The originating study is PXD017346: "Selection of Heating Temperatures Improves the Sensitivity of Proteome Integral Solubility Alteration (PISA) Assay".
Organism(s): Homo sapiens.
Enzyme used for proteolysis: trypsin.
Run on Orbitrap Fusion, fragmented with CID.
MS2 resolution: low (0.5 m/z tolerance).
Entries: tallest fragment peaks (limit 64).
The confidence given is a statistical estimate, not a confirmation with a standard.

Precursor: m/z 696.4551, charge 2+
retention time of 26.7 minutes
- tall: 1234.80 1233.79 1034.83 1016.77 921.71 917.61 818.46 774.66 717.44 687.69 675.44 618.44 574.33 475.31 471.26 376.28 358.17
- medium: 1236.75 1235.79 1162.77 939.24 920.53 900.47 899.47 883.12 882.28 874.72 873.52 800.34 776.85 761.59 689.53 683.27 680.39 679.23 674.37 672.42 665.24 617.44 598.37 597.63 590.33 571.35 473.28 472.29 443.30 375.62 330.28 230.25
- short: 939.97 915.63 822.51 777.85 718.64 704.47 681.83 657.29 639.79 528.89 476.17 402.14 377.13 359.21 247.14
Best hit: [TMT6plex]-QLFVTVVK[TMT6plex], probability 99%
Modifications: a TMT 6/10/11-plex tag on the N-terminus and a TMT 6/10/11-plex tag on K8 | Backbone bonds with an ion: 7 of 7 | Source protein: Ankyrin repeat domain-containing protein 17 (ANKRD17, O75179) | Position in protein: 1997-2004 | Species: Homo sapiens
Assignments:
y1	376.28
y2	475.31
y3	574.33
y4	675.44
y5	774.66
y6	921.71
y7	1034.83
b1	358.17
b2	471.26
b3	618.44
b4	717.44
b5	818.46
b6	917.61
b7	1016.77
b5-H2O	800.34
b6-H2O	899.47
a1	330.28
a2	443.30
a3	590.33
a4	689.53
precursor-H2O++	687.69
y1 isotope	377.13
b2 isotope	472.29
y2 isotope	476.17
b4 isotope	718.64